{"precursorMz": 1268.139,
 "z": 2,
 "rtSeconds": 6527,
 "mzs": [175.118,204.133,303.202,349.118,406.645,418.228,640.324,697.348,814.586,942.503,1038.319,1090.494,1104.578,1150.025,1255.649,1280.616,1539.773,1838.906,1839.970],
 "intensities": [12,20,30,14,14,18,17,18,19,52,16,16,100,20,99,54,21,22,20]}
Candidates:
1. GSQDPVLAVEFHPSEPNSIIDVGK, probability 0.90
Chemical formula: C112H175N29O38
Calculated mass: 2534.2653 Da
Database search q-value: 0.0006
From protein: EML1_2 (MEDL_64875, A0A8S3VAL6)
Residues: 103-126
Taxon: Mytilus edulis
Residues the ladder does not order: G1-L7, A8-E10, F11-H12, P13-I20, G23-K24
Annotated peaks: 204.13 -> y2, 303.20 -> y3, 418.23 -> y4, 1255.65 -> y12, 1539.77 -> y14, 1838.91 -> y17, 697.35 -> b7, 1280.62 -> b12, 640.32 -> int. PNSIID

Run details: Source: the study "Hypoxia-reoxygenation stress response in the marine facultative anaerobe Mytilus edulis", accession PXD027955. The sample material stems from Mytilus edulis. Conditions of this sample: material: digestive gland mitochondria; extract: phosphoprotein enrichment; treatment: hypoxia-reoxygenation (10 min anoxia, 15 min reoxygenation). The peptides come from proteins digested with trypsin. Instrument = Q Exactive.